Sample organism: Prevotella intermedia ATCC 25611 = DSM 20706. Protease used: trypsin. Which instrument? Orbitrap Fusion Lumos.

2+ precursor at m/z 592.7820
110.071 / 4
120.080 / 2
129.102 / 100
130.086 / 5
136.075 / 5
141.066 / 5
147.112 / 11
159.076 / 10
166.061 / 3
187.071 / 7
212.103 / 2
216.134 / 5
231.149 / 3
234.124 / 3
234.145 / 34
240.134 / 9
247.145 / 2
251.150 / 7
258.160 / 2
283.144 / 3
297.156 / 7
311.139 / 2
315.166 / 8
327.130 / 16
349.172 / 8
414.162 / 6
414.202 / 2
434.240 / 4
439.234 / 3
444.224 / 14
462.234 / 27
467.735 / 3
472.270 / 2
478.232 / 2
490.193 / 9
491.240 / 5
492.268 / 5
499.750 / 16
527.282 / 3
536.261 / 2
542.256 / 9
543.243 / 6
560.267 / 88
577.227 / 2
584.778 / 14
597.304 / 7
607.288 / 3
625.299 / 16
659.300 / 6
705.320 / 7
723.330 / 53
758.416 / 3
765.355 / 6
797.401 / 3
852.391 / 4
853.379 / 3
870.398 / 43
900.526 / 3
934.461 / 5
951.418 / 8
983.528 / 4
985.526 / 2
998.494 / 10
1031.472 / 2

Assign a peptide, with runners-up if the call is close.
GEKFYPNDSK
Probability correct: 99%
Other contenders: n/a

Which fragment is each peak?
120.080 = imm(F), 129.102 = y1-H2O, 130.086 = y1-NH3, 136.075 = imm(Y), 147.112 = y1, 159.076 = a2, 187.071 = b2, 212.103 = int PN, 216.134 = y2-H2O, 234.145 = y2, 283.144 = int FY-CO, 297.156 = b3-H2O, 311.139 = int FY, 315.166 = b3, 327.130 = int PND, 349.172 = y3, 414.162 = int PNDS, 434.240 = a4, 439.234 = int KFY, 444.224 = b4-H2O, 462.234 = b4, 490.193 = int YPND, 491.240 = y8-NH3++, 499.750 = y8++, 542.256 = y5-H2O, 543.243 = y5-NH3, 560.267 = y5, 597.304 = a5, 607.288 = b5-H2O, 625.299 = b5, 705.320 = b6-NH3, 723.330 = y6, 852.391 = y7-H2O, 853.379 = y7-NH3, 870.398 = y7, 951.418 = b8, 998.494 = y8

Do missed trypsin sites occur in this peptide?
1: after K3.

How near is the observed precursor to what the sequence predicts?
From the calculated m/z, 592.7828, an error of -1.3 ppm follows.